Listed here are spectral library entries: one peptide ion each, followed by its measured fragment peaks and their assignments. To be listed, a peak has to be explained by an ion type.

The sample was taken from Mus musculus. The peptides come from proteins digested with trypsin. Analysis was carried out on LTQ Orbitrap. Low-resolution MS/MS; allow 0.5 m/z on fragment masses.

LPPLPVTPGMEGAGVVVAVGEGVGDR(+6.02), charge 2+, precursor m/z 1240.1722
393.15 40 a4
421.18 67 b4
509.21 74 y5
617.30 77 b6
695.32 251 y7
700.12 44 b7-H2O
718.24 84 b7
794.31 141 y8
795.40 38 y8 iso1
865.30 277 y9
866.33 63 y9 iso1
881.51 193 y19++
932.07 108 y20++
964.50 138 y10
1020.91 72 y22-H2O++
1030.10 367 y22++
1063.45 189 y11
1064.44 37 y11 iso1
1132.31 55 b11
1135.53 233 y24++
1162.38 43 y12
1183.77 999 y25++
1219.51 91 y13
1347.61 171 y15
1476.58 84 y16
1477.49 55 y16 iso1
1515.48 95 b16
1516.58 46 b16 iso1
1607.71 38 y17
1664.71 48 y18
1685.93 74 b18
1761.67 698 y19
1762.72 427 y19 iso1
1784.81 124 b19
1785.80 50 b19 iso1
1862.61 203 y20
1863.56 125 y20 iso1
1961.91 54 y21
P(correct): 99%

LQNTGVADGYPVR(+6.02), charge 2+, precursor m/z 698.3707
225.18 29 b2-NH3
242.20 59 b2
356.21 31 b3
377.35 556 y3
457.23 49 b4
496.32 42 b5-H2O
540.47 102 y4
595.34 133 b6-H2O
596.38 221 b6-NH3
597.55 341 y5
598.74 57 y5 iso1
613.22 83 b6
642.00 34 y12++
666.36 150 b7-H2O
667.53 177 b7-NH3
689.48 999 parent-H2O++
712.49 249 y6
765.38 41 y7-H2O
783.46 687 y7
799.42 103 b8
838.29 41 b9-H2O
882.65 69 y8
939.50 352 y9
940.43 44 y9 iso1
1001.38 178 b10-H2O
1002.52 236 b10-NH3
1019.48 245 b10
1040.51 184 y10
1154.60 688 y11
1155.79 63 y11 iso1
1197.69 55 b12-H2O
1215.72 49 b12
P(correct): 99%